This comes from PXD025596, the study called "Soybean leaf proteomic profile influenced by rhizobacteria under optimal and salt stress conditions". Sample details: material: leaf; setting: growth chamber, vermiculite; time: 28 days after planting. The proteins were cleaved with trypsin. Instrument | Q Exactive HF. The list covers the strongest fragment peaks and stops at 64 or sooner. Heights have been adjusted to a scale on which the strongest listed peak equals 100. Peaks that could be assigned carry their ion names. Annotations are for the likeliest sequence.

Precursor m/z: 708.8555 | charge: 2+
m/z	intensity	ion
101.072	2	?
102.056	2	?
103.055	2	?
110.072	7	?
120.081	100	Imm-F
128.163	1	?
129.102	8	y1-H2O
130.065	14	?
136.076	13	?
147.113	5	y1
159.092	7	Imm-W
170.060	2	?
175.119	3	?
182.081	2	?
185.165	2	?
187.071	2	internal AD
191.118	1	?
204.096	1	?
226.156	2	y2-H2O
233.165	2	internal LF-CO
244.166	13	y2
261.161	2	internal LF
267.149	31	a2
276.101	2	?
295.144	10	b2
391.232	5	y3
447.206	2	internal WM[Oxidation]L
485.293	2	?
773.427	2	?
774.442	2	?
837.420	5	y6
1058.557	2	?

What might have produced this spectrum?
FFADVWM[Oxidation]LFPK - very strong